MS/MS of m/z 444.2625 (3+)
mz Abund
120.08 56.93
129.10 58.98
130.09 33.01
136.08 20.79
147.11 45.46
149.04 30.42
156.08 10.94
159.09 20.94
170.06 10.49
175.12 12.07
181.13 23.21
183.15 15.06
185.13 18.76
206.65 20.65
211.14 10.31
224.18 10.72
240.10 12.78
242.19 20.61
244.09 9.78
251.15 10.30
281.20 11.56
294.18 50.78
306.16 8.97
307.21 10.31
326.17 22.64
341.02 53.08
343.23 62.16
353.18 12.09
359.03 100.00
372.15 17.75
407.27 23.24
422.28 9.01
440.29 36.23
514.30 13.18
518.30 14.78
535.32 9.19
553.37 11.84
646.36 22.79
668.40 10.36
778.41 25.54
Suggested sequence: KLTPLDQQLFK, probability 99%
Molecular formula: C62H103N15O17; Monoisotopic mass: 1329.7656 Da; Precursor mass error: +0.0 ppm; Matched intensity: 59%; Backbone bonds with an ion: 9 of 10; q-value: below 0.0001; Cleavage: one end was not made by the enzyme
Annotation:
mz,ion
147.11,y1+ +K
294.18,y2+ +F
407.27,y3+ +L
535.32,y4+ +Q
778.41,y6+ +DQ
242.19,b2+ +KL
343.23,b3+ +T
440.29,b4+ +P
553.37,b5+ +L
668.40,b6+ +D
129.10,y1-H2O+
130.09,y1-NH3+
518.30,y4-NH3+
646.36,y5-NH3+
224.18,b2-H2O+
422.28,b4-H2O+
183.15,int. PL-CO
211.14,int. PL
244.09,int. DQ
326.17,int. PLD
372.15,int. DQQ
120.08,Imm-F

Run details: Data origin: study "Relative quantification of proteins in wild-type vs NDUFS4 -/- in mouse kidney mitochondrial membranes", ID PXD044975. The sample derives from Mus musculus. Sample details: material: kidney mitochondrial membranes; genotype: wild type; health: healthy; time: age 4-5 weeks. Proteolysis: trypsin. Peptides were fragmented with HCD and the spectra were recorded on Q Exactive HF.